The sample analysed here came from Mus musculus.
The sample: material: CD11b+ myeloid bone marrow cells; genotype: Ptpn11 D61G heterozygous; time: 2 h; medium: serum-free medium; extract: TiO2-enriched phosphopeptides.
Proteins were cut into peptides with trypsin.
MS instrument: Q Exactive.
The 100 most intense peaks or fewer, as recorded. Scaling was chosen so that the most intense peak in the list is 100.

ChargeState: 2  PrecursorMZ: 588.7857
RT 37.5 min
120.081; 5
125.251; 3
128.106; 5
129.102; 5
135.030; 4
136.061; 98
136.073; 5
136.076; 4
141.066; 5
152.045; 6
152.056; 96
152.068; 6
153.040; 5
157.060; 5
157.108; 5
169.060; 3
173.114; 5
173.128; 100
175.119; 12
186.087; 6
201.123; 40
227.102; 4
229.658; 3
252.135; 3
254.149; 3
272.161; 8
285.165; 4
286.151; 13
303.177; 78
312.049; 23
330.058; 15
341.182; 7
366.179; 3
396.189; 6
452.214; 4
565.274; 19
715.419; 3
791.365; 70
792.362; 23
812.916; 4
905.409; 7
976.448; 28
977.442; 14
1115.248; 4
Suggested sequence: SIANPEFDQR [0.99]
Share of listed intensity explained: 58% | Bonds covered: 6 of 9 | Source protein: Integrin beta-2 (Itgb2, P11835) | Species: Mus musculus
Fragment annotation:
120.081,imm(F)
157.108,y1-18
173.128,a2
175.119,y1
186.087,internal-AN
201.123,b2
227.102,internal-PE
254.149,b3-18
272.161,b3
285.165,y2-18
286.151,y2-17
303.177,y2
396.189,y6^2
565.274,y4
791.365,y6
792.362,y6 iso1
905.409,y7
976.448,y8
977.442,y8 iso1